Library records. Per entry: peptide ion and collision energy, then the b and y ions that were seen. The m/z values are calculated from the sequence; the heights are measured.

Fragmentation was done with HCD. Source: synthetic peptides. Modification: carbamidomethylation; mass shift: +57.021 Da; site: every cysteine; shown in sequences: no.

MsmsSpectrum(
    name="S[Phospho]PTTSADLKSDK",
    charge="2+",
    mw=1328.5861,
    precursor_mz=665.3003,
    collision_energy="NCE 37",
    mz=np.array([1162.595, 1065.542, 964.495, 863.447, 776.415, 705.378, 590.351, 581.801, 533.275, 491.218, 482.751, 477.267, 432.227, 366.106, 349.172, 265.058, 262.140, 147.113]),
    RelativeIntensity=np.array([300, 1999, 8900, 9999, 4099, 3200, 6498, 1200, 200, 300, 400, 4299, 900, 500, 8998, 2600, 3701, 3899]),
    ion=["y11", "y10", "y9", "y8", "y7", "y6", "y5", "y11^2", "y10^2", "b9^2", "y9^2", "y4", "y8^2", "b3", "y3", "b2", "y2", "y1"]
)

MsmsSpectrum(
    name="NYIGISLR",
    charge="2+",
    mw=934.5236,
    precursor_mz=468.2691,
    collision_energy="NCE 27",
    mz=np.array([821.488, 658.425, 545.341, 488.319, 448.219, 411.248, 391.198, 375.235, 329.716, 288.203, 278.114, 175.119]),
    RelativeIntensity=np.array([300, 8900, 9999, 800, 100, 300, 1500, 1000, 100, 100, 2900, 400]),
    ion=["y7", "y6", "y5", "y4", "b4", "y7^2", "b3", "y3", "y6^2", "y2", "b2", "y1"]
)

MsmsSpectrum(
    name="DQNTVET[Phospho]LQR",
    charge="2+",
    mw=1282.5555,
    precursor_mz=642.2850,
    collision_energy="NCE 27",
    mz=np.array([1040.477, 926.434, 825.387, 726.318, 597.276, 459.183, 416.262, 358.136, 303.178, 244.093, 175.119]),
    RelativeIntensity=np.array([9398, 6601, 8100, 6401, 2099, 3401, 1300, 2400, 3300, 9999, 2099]),
    ion=["y8", "y7", "y6", "y5", "y4", "b4", "y3", "b3", "y2", "b2", "y1"]
)

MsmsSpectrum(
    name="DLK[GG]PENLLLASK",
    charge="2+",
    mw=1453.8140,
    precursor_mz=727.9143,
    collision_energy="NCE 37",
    mz=np.array([1226.710, 984.572, 924.479, 887.520, 758.477, 644.434, 613.859, 568.309, 531.350, 492.790, 471.256, 418.266, 305.182, 234.145, 229.118, 147.113]),
    RelativeIntensity=np.array([200, 8900, 100, 700, 900, 600, 1100, 700, 1899, 500, 9999, 2800, 2099, 2300, 600, 1000]),
    ion=["y10", "y9", "b7", "y8", "y7", "y6", "y10^2", "b4", "y5", "y9^2", "b3", "y4", "y3", "y2", "b2", "y1"]
)

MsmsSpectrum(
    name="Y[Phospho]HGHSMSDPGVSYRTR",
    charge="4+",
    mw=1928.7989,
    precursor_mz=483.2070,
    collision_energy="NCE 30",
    mz=np.array([995.308, 682.363, 678.322, 662.208, 634.806, 575.176, 569.286, 525.770, 517.244, 498.158, 468.257, 440.644, 438.117, 419.730, 397.128, 381.096, 331.608, 312.507, 288.092, 175.119]),
    RelativeIntensity=np.array([100, 100, 500, 400, 600, 900, 1700, 300, 200, 1100, 9999, 200, 100, 400, 200, 600, 1100, 500, 600, 100]),
    ion=["b8", "y5", "y12^2", "b5", "y11^2", "b4", "y10^2", "y9^2", "y14^3", "b8^2", "y8^2", "b7^2", "b3", "y7^2", "b6^2", "b2", "b5^2", "y8^3", "b4^2", "y1"]
)

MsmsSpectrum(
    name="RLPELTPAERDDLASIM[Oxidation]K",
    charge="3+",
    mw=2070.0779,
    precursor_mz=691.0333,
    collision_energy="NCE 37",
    mz=np.array([1007.552, 962.993, 889.476, 878.509, 832.934, 789.418, 753.899, 710.420, 697.357, 678.385, 639.844, 609.372, 582.330, 565.301, 496.288, 494.264, 407.232, 355.713, 294.148, 270.192, 147.113]),
    RelativeIntensity=np.array([600, 400, 2800, 400, 9999, 4099, 2199, 1800, 6699, 200, 1500, 1400, 500, 200, 1700, 200, 200, 400, 3000, 1200, 2900]),
    ion=["b9", "b17^2", "b16^2", "b8", "b15^2", "b14^2", "b13^2", "b6", "b12^2", "y6", "b11^2", "b5", "b10^2", "y5", "b4", "y4", "y3", "b6^2", "y2", "b2", "y1"]
)

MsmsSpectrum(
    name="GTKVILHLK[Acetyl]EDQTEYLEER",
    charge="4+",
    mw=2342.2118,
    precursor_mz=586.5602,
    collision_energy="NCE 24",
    mz=np.array([1032.656, 939.442, 899.473, 838.394, 817.941, 753.420, 709.352, 702.896, 638.867, 612.408, 581.353, 546.288, 516.832, 502.616, 499.324, 468.933, 433.204, 426.247, 386.240, 355.179, 304.162, 273.648, 175.119]),
    RelativeIntensity=np.array([100, 700, 1000, 2099, 4299, 2700, 9999, 4399, 2500, 200, 700, 5698, 400, 1300, 100, 300, 4599, 300, 100, 1200, 1300, 700, 400]),
    ion=["b9", "y7", "b15^2", "y6", "b14^2", "b13^2", "y5", "b12^2", "b11^2", "b6", "b10^2", "y4", "b9^2", "b13^3", "b5", "b12^3", "y3", "b11^3", "b4", "y5^2", "y2", "y4^2", "y1"]
)

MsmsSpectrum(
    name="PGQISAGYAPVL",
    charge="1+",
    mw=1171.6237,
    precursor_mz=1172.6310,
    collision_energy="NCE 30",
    mz=np.array([1041.536, 845.415, 774.378, 611.315, 554.293, 483.256, 399.260, 396.224, 328.223, 283.140]),
    RelativeIntensity=np.array([500, 3601, 2300, 1400, 1500, 1400, 800, 4399, 2600, 9999]),
    ion=["b11", "b9", "b8", "b7", "b6", "b5", "y4", "b4", "y3", "b3"]
)

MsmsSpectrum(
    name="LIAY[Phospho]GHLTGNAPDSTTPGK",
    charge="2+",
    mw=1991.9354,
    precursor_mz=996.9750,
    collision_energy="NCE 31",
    mz=np.array([1692.763, 1452.708, 1403.635, 1258.627, 1191.556, 1145.543, 1120.519, 1044.496, 1006.476, 987.474, 949.454, 940.433, 883.891, 873.431, 848.407, 802.394, 735.323, 726.857, 698.347, 598.264, 590.314, 541.242, 503.282, 402.235, 301.187, 298.213, 227.175, 204.134, 147.113]),
    RelativeIntensity=np.array([300, 800, 600, 1400, 2700, 2800, 1400, 1500, 300, 500, 700, 400, 1800, 800, 2800, 2600, 2199, 300, 400, 300, 1200, 400, 300, 1700, 9999, 500, 700, 1000, 600]),
    ion=["b16", "y15", "b13", "y13", "b11", "y12", "b10", "y11", "b9", "y10", "b8", "y18^2", "y17^2", "y9", "b7", "y8", "b6", "y15^2", "y14^2", "b5", "y6", "b4", "y5", "y4", "y3", "b3", "b2", "y2", "y1"]
)

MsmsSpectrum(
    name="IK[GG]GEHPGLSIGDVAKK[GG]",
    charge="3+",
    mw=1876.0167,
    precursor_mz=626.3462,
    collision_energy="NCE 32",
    mz=np.array([1318.675, 1198.679, 1101.626, 1044.605, 1033.542, 946.510, 931.521, 882.474, 844.489, 833.426, 761.405, 744.894, 732.894, 731.405, 709.375, 679.352, 674.383, 668.373, 659.841, 599.843, 573.817, 559.356, 542.293, 517.275, 473.759, 460.288, 417.217, 389.251, 388.706, 366.206, 356.229, 340.180, 261.156]),
    RelativeIntensity=np.array([600, 3000, 1200, 700, 1200, 900, 4399, 4699, 2500, 1500, 5698, 700, 1000, 9999, 600, 8100, 2600, 700, 2500, 4099, 500, 2700, 600, 3798, 2300, 3701, 4299, 5097, 400, 400, 1200, 500, 5200]),
    ion=["b12", "y11", "y10", "y9", "b9", "b8", "y8", "y15^2", "y7", "b7", "y14^2", "b14^2", "y13^2", "y6", "b13^2", "b5", "y5", "y12^2", "b12^2", "y11^2", "b10^2", "y4", "b4", "b9^2", "b8^2", "y3", "b7^2", "y2", "b6^2", "y6^2", "b2", "b5^2", "y1"]
)

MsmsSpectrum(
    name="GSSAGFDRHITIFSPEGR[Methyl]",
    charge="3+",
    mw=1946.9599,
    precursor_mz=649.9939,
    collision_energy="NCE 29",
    mz=np.array([1170.627, 1129.538, 1033.568, 1028.491, 920.484, 915.407, 902.460, 858.944, 851.913, 823.426, 819.436, 794.915, 787.392, 778.348, 738.865, 721.381, 706.352, 695.349, 663.867, 621.815, 585.817, 565.273, 559.283, 514.749, 472.251, 458.207, 375.199, 360.151, 353.680, 303.130, 280.145, 246.156, 236.629, 232.093, 189.135, 145.061]),
    RelativeIntensity=np.array([100, 400, 400, 700, 6899, 3798, 4099, 4499, 200, 9999, 3899, 2099, 400, 600, 1000, 2199, 9799, 1300, 2400, 2800, 400, 6401, 6000, 4499, 4499, 3798, 100, 100, 100, 500, 200, 1999, 1100, 800, 400, 1000]),
    ion=["y10", "b11", "y9", "b10", "y8", "b9", "y16^2", "y15^2", "b16^2", "y14^2", "y7", "y13^2", "b15^2", "b8", "b14^2", "y12^2", "y6", "b13^2", "y11^2", "b12^2", "y10^2", "b11^2", "y5", "b10^2", "y4", "b9^2", "y3", "b5", "y6^2", "b4", "y5^2", "y2", "y4^2", "b3", "y1", "b2"]
)

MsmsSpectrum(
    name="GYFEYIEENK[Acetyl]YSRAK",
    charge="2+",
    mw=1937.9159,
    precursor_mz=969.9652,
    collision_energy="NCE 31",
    mz=np.array([1718.838, 1571.770, 1442.727, 1315.584, 1279.664, 1166.580, 1037.537, 1031.436, 908.495, 902.393, 859.923, 794.452, 786.389, 773.350, 721.867, 660.266, 640.336, 624.346, 583.794, 497.203, 461.283, 374.251, 368.160, 221.092, 218.150, 147.113]),
    RelativeIntensity=np.array([400, 1999, 4299, 300, 6801, 9999, 4599, 100, 3501, 100, 2199, 1300, 1600, 500, 1999, 1300, 700, 1800, 300, 2800, 1500, 700, 3300, 1899, 300, 300]),
    ion=["y13", "y12", "y11", "b10", "y10", "y9", "y8", "b8", "y7", "b7", "y13^2", "y6", "y12^2", "b6", "y11^2", "b5", "y10^2", "y5", "y9^2", "b4", "y4", "y3", "b3", "b2", "y2", "y1"]
)

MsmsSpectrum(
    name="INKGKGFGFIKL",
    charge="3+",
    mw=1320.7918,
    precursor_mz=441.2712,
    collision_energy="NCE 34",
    mz=np.array([1062.609, 966.577, 949.525, 909.556, 781.461, 745.436, 724.439, 604.861, 595.856, 577.371, 547.840, 541.346, 531.808, 520.349, 483.792, 475.266, 455.281, 413.251, 373.281, 356.229, 260.197, 228.134, 132.102]),
    RelativeIntensity=np.array([400, 2199, 3798, 700, 1500, 500, 500, 2099, 300, 1500, 1400, 500, 200, 300, 800, 400, 300, 500, 1500, 400, 9999, 1400, 3601]),
    ion=["b10", "y9", "b9", "y8", "y7", "b7", "y6", "y11^2", "b11^2", "y5", "y10^2", "b5", "b10^2", "y4", "y9^2", "b9^2", "y8^2", "b4", "y3", "b3", "y2", "b2", "y1"]
)

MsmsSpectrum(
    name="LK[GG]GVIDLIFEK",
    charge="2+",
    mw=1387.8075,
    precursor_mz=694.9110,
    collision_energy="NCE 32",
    mz=np.array([1275.731, 1242.709, 1113.667, 1033.593, 976.571, 966.598, 877.503, 853.514, 764.419, 740.430, 649.392, 638.369, 625.403, 536.308, 512.319, 423.224, 413.251, 356.229, 276.155, 147.113]),
    RelativeIntensity=np.array([400, 200, 200, 9999, 900, 800, 2300, 1300, 1200, 700, 1200, 2700, 400, 1000, 900, 3100, 400, 1500, 1000, 1000]),
    ion=["y10", "b10", "b9", "y9", "y8", "b8", "y7", "b7", "y6", "b6", "y5", "y10^2", "b5", "y4", "b4", "y3", "b3", "b2", "y2", "y1"]
)